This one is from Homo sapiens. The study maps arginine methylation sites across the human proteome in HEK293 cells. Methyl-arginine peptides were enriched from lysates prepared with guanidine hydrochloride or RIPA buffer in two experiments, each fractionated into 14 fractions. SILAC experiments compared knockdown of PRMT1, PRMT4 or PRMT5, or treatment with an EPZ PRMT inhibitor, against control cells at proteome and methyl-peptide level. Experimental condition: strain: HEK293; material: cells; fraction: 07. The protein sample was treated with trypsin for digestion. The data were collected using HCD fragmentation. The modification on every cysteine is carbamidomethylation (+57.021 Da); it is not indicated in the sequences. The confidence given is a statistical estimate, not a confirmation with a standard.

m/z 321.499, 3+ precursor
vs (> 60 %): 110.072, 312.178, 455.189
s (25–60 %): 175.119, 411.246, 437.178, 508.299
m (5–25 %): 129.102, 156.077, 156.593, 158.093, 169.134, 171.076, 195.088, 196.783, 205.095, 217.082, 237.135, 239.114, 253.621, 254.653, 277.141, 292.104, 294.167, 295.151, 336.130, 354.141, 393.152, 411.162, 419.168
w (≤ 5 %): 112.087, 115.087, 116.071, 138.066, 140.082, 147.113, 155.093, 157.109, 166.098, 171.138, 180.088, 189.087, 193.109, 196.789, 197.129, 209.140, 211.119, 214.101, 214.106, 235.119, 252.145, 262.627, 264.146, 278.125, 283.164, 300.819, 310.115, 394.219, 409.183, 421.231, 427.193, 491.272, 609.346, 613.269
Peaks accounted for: 110.072: imm(H) | 112.087: imm(R-NH3) | 156.593: y(2)++ | 157.109: y(1)-H2O | 158.093: y(1)-NH3 | 169.134: internal PV-CO | 175.119: y(1) | 189.087: internal TD-CO | 197.129: internal PV | 209.140: internal VH-CO | 211.119: a(2) | 217.082: internal TD | 237.135: internal VH | 239.114: b(2) | 254.653: y(4)++ | 294.167: y(2)-H2O | 295.151: y(2)-NH3 | 312.178: y(2) | 336.130: b(3)-H2O | 354.141: b(3) | 394.219: y(3)-NH3 | 411.246: y(3) | 427.193: a(4) | 437.178: b(4)-H2O | 455.189: b(4) | 491.272: y(4)-NH3 | 508.299: y(4) | 609.346: y(5)
Top candidate: HTDTPVHR (99%)
Mods: none; Formula: C40H63N15O13; Monoisotopic mass: 961.4730 Da; Matched intensity: 77%; Protein: Condensin-2 complex subunit G2 (NCAPG2, Q86XI2); Residues: 998-1005; Observed mass: 961.475 Da; Order not shown by the fragments: H1-T2